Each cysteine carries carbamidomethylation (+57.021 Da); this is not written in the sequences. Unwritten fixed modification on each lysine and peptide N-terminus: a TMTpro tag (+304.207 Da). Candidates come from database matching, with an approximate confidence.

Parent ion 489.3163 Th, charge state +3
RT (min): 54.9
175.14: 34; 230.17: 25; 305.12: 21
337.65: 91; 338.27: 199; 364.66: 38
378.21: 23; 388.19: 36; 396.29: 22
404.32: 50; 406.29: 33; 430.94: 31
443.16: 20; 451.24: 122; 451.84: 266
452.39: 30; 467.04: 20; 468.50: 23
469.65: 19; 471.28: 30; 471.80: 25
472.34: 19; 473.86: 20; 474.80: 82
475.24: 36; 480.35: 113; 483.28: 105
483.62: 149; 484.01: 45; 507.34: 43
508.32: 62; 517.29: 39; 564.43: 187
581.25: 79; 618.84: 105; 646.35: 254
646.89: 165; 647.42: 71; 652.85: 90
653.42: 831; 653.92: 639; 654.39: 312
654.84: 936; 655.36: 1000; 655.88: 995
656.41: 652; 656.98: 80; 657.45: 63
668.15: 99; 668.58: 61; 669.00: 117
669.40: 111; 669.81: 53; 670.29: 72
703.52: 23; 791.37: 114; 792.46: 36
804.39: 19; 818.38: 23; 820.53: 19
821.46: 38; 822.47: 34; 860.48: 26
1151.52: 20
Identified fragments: b3²⁺ (337.65), b1 (404.32), y1 (451.24), b5²⁺ (451.84), y5²⁺ (474.80), prec-H2O³⁺ (483.62), b6²⁺ (508.32), y2 (564.43), a3 (646.35)
Ranked matches:
- VNRVELK - 0.99
Formula: C53[13C]14H118N14[15N]4O17 | Error: -0.2 ppm | Cleavages seen: 5 of 6 | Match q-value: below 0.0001 | Observed mass: 1464.927 Da

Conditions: The sample comes from Streptomyces formicae. Sample details: material: whole-cell biomass; medium: SFM agar; time: 5 days growth. Digestion protease: trypsin. Precursors were fragmented using CID; instrument: Orbitrap Eclipse. The fragment scans are low resolution (about ±0.5 m/z).